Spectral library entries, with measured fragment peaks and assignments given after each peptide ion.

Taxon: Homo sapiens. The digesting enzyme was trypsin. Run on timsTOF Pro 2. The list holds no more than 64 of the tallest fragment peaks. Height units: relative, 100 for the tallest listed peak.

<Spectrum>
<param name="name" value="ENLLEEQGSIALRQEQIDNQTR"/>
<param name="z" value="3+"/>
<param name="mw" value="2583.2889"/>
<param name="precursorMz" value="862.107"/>
<MZ>244.088 339.161 356.217 357.176 424.261 452.269 470.257 581.291 599.319 633.304 684.334 692.329 692.982 702.364 702.946 728.344 736.885 746.376 753.351 835.240 839.391 859.150 874.434 930.492 969.439 975.463 985.490 1004.716 1018.487 1027.482 1058.019 1058.274 1099.532 1102.754 1114.563 1168.581 1172.282 1189.539 1220.163 1287.640 1308.614 1400.726 1699.762 1700.169 1713.841 1728.898 1856.975 1985.997 2097.030 2113.055 2115.031 2118.097 2125.020 2227.817 2341.193 2366.077 2466.221 2505.178 2566.296 2571.185 2581.200 2584.303 2587.239 3516.808</MZ>
<abundance>2 4 2 4 4 6 8 3 6 4 2 4 2 2 2 6 2 3 2 2 3 2 2 2 2 2 2 2 2 2 3 2 2 2 20 2 2 2 2 6 3 5 4 5 2 25 17 28 2 4 52 5 3 3 16 2 6 100 17 7 11 58 13 3</abundance>
<ion>"b2" "b3-18" "internal LLE" "b3" "" "" "b4" "b5-18" "" "y5" "" "" "" "" "" "b6" "" "y6" "" "" "" "" "y7" "" "" "" "" "" "" "" "y18^2" "" "" "" "y19^2" "" "" "" "" "y10" "" "y11" "" "" "" "y15" "y16" "y17" "y18-18" "" "y18" "" "" "" "y20" "" "" "" "" "" "" "parent" "" ""</ion>
</Spectrum>
Posterior probability: 99%